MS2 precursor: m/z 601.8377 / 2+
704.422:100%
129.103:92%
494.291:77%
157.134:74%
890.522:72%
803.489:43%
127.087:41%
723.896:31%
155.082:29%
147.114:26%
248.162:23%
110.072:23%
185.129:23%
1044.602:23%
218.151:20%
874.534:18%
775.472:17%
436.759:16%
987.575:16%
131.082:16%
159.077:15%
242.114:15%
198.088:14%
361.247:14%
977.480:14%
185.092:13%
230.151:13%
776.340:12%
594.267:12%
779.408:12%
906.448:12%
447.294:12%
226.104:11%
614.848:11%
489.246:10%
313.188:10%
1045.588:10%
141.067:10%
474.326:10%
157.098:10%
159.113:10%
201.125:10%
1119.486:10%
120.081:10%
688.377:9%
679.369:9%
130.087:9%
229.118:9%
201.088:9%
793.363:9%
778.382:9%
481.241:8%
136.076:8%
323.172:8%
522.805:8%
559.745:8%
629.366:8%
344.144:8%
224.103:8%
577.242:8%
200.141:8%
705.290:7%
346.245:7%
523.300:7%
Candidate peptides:
- ASGPSVTELLTK [99%]
Theoretical neutral mass: 1201.6554 Da
Intensity explained: 60%
Backbone bonds with an ion: 9 of 11
Precursor neutral mass: 1201.661 Da
Stretches of unproven order: A1-S2, T7-E8
Peak labels:
| m/z | ion |
|---|---|
| 147.114 | y1 |
| 248.162 | y2 |
| 361.247 | y3 |
| 474.326 | y4 |
| 704.422 | y6 |
| 803.489 | y7 |
| 890.522 | y8 |
| 987.575 | y9 |
| 494.291 | y9²⁺ |
| 1044.602 | y10 |
| 522.805 | y10²⁺ |
| 159.077 | b2 |
| 129.103 | y1-H2O |
| 130.087 | y1-NH3 |
| 230.151 | y2-H2O |
| 436.759 | y8-H2O²⁺ |
| 141.067 | b2-H2O |
| 198.088 | b3-H2O |
| 481.241 | b6-H2O |
| 131.082 | a2 |
| 127.087 | internal GP-CO |
| 155.082 | internal GP |
| 157.098 | internal PS-CO |
| 185.092 | internal PS |
| 201.125 | internal VT |
| 224.103 | internal SGP-H2O |
| 242.114 | internal SGP |

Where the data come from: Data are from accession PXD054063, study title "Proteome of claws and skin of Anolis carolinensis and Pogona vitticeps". Organisms in this study: Anolis carolinensis and Pogona vitticeps. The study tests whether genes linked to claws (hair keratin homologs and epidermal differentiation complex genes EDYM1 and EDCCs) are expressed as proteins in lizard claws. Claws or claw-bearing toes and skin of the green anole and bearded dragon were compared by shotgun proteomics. Conditions of this sample: material: back skin. The peptides come from proteins digested with trypsin. Acquisition details: instrument Orbitrap Exploris 480, fragmentation HCD.